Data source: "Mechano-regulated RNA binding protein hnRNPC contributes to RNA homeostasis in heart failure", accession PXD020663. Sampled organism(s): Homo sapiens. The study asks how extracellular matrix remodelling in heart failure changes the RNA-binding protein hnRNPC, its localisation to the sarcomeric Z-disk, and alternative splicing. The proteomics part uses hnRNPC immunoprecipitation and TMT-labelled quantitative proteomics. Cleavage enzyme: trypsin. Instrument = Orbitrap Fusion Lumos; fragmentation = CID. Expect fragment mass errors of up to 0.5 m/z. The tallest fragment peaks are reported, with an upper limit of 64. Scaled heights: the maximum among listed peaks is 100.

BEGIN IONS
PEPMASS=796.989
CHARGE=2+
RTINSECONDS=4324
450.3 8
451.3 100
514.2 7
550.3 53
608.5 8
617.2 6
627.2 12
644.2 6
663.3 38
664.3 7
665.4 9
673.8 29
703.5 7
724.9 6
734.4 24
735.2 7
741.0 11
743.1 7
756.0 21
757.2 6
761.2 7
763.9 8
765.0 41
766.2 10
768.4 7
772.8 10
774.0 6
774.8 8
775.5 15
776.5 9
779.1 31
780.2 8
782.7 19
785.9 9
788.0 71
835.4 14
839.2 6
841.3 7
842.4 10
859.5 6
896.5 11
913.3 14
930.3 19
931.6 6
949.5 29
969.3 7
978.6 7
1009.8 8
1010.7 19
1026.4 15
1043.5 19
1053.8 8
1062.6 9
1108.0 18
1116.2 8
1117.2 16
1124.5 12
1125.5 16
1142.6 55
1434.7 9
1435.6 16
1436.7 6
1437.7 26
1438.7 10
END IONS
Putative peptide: VFIGNLNTALVK[+304.2071]
Probability: 98%
Mods: a TMTpro tag on K12; Elemental formula: C68[13C]7H126N16[15N]2O19; Theoretical neutral mass: 1591.9622 Da; Intensity explained: 56%; Backbone bonds with an ion: 9 of 11; Order not fixed by the main ion series: V1-F2, G4-N5
Peak labels:
ion	m/z
y1	451.3
y2	550.3
y3	663.3
y4	734.4
y5	835.4
y6	949.5
y7	1062.6
y9^2+	617.2
y10^2+	673.8
b6	644.2
b8	859.5
b9	930.3
b10	1043.5
b11	1142.6
b5-NH3	514.2
b6-NH3	627.2
b8-H2O	841.3
b8-NH3	842.4
b9-NH3	913.3
b10-NH3	1026.4
b11-H2O	1124.5
b11-NH3	1125.5
prec-H2O^2+	788.0
y3 13C	664.3
y4 13C	735.2